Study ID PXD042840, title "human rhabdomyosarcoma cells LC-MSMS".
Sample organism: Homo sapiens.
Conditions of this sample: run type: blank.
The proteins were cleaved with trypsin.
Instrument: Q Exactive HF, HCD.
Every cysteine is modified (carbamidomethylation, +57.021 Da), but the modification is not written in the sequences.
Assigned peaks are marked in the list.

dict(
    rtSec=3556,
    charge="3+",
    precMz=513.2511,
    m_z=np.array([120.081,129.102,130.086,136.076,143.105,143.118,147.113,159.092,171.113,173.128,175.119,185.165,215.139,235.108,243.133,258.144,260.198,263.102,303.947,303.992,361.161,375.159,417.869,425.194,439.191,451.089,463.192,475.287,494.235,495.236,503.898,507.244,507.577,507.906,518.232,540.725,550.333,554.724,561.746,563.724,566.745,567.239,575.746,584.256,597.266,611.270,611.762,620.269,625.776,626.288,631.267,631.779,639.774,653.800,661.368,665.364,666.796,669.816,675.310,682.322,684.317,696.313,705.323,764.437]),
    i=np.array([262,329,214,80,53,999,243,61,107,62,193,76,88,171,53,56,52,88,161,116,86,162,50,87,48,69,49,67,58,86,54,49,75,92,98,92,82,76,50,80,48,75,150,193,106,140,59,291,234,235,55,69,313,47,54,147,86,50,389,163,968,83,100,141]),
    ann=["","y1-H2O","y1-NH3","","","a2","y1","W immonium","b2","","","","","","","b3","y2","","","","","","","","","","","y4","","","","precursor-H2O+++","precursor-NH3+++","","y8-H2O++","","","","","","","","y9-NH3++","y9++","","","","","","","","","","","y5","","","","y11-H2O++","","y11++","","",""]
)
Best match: GISLNPEQWSQLK plus a calcium ion in place of two protons (+37.947 Da), site not determined (prob. 0.90)
From protein: Activated RNA polymerase II transcriptional coactivator p15 (SUB1, P53999)